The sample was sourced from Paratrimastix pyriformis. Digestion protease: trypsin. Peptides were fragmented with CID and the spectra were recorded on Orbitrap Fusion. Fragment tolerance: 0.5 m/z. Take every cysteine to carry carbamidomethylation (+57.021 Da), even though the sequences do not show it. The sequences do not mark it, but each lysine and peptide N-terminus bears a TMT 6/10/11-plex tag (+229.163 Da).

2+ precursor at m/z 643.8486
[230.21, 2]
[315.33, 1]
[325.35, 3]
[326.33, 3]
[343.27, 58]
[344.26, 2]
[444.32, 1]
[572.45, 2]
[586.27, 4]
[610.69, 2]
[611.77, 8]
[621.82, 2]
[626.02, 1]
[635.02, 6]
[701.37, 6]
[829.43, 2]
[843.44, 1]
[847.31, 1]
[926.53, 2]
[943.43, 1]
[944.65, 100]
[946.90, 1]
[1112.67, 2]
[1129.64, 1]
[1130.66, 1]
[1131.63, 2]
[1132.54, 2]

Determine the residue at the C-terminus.
R, that is, arginine.

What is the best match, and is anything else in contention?
1) LTQEQDPAR (confidence 0.99)

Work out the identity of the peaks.
y8 or b6 (944.65); y3 or b1 (343.27); b4 (701.37); precursor-H2O++ (635.02); y5 (586.27); y3-H2O (325.35); b8 (1112.67); b5 (829.43)

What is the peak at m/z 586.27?
The ion y5 accounts for m/z 586.27: the last 5 residues (QDPAR), charge 1+.